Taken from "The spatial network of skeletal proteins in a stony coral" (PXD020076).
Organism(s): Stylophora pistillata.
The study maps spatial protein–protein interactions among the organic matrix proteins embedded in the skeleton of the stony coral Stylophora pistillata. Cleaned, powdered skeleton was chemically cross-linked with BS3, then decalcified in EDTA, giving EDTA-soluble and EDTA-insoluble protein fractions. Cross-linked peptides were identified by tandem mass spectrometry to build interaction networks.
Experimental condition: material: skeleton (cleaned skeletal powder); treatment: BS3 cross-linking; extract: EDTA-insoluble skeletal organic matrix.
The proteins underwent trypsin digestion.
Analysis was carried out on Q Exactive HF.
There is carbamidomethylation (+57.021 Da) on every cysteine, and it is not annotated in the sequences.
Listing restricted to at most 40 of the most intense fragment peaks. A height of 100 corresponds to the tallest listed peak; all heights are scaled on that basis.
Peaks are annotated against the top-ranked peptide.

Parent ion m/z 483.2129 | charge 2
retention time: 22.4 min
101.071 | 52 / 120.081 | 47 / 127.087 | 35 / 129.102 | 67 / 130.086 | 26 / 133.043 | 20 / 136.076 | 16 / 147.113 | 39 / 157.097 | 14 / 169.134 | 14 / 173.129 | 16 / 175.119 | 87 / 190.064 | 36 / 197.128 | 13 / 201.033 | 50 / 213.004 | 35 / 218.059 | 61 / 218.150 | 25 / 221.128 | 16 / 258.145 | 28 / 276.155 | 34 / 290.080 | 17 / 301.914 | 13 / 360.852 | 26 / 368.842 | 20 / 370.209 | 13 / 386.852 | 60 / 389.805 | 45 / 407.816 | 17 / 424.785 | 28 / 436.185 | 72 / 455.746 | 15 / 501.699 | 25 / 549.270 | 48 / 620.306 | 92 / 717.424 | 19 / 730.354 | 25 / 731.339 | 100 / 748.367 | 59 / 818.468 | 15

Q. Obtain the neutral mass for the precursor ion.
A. 964.411 Da = 2 × (m/z − 1.00728).

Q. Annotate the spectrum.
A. 101.07 Imm-Q; 129.10 y1-H2O; 130.09 y1-NH3; 133.04 Imm-C(cam); 147.11 y1; 190.06 a2; 218.06 b2; 258.15 y2-H2O; 276.16 y2; 290.08 int CE; 436.19 y3; 549.27 y4; 620.31 y5; 730.35 y6-H2O; 731.34 y6-NH3; 748.37 y6

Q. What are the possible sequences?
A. GCQALCEK
Estimated probability: 99%